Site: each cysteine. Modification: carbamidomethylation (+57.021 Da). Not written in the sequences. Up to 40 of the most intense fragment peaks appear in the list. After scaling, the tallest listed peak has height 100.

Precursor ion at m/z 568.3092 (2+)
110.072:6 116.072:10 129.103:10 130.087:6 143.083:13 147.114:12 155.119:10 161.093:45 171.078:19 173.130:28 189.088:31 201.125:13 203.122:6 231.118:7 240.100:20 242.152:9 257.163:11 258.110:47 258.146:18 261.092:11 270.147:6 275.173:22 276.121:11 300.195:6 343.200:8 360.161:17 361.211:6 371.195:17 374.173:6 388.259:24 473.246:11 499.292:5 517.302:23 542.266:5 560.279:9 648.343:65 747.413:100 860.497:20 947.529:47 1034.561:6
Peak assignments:
y1+ 147.114
y2+ 275.173
y3+ 388.259
y4+ 517.302
y5+ 648.343
y6+ 747.413
y7+ 860.497
y8+ 947.529
y9+ 1034.561
b2+ 189.088
b3+ 276.121
y1-H2O+ 129.103
y1-NH3+ 130.087
y2-H2O+ 257.163
y2-NH3+ 258.146
y4-H2O+ 499.292
b2-H2O+ 171.078
b3-H2O+ 258.110
b4-H2O+ 371.195
a2+ 161.093
internal SI-CO 173.130
internal SI 201.125
internal VM-CO 203.122
internal VM 231.118
internal IQ 242.152
internal ME 261.092
internal SIV 300.195
internal VME 360.161
internal IVME 473.246
Candidate: TSSIVMEIQK
Reliability: 0.99
Mods: none | Calculated monoisotopic mass: 1134.5955 Da | Explained intensity: 87% | Cleavages seen: 9 of 9

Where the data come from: Derived from Homo sapiens. The experiment used HCD for fragmentation.